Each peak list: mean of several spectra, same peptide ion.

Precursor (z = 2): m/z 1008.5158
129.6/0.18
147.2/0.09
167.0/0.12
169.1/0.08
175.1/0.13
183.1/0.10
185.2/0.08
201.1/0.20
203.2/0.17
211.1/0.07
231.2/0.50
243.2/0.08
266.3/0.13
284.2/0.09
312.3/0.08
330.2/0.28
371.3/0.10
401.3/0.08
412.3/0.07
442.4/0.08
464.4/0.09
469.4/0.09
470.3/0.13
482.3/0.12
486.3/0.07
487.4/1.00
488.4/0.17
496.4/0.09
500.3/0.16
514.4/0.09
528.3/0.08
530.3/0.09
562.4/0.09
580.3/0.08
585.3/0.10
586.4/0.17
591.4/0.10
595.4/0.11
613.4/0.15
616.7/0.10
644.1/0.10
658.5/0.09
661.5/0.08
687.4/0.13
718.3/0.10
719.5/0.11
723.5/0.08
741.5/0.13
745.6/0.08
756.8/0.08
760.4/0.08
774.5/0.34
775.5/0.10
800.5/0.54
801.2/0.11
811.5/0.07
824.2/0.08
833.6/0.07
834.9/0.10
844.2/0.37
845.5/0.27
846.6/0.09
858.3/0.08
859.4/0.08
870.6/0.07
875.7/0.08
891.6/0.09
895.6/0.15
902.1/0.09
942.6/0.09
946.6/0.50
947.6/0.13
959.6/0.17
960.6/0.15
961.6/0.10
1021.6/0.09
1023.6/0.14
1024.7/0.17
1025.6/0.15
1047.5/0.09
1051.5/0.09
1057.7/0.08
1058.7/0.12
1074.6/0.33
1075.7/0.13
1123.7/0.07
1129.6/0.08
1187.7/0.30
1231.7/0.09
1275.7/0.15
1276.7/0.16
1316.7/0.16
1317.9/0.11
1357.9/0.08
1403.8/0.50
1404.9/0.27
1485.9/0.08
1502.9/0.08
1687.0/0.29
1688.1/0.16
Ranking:
  TEVPSVSELQTASTVPTNR - 99%
Chemical formula: C84H142N24O33 | Share of listed intensity explained: 52% | Cleavages seen: 14 of 18 | Residues whose order the peaks leave open: T1-E2, P4-S5, P16-N18
Assigned peaks: 487.4 y4 | 231.2 b2 | 946.6 y9 | 1403.8 y13 | 844.2 y16^2+ | 774.5 y7 | 1074.6 y10 | 1187.7 y11 | 1687.0 y16 | 330.2 b3 | 845.5 y8 | 1404.9 y13 iso1 | 488.4 y4 iso1 | 586.4 y5 | 203.2 a2 | 1688.1 y16 iso1 | 1316.7 y12 | 613.4 b6 | 175.1 y1 | 470.3 y4-NH3 | 947.6 y9 iso1 | 687.4 y6 | 1075.7 y10 iso1 | 1317.9 y12 iso1 | 595.4 b6-H2O | 775.5 y7 iso1 | 585.3 a6 | 496.4 b5-H2O | 846.6 y8 iso1 | 942.6 b9 | 514.4 b5 | 1502.9 y14 | 312.3 b3-H2O | 1485.9 y14-NH3 | 811.5 b8-H2O | 486.3 a5

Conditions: Source organism: Zea mays. Ion dissociation was performed by HCD. The fragment scans are low resolution (about ±0.5 m/z).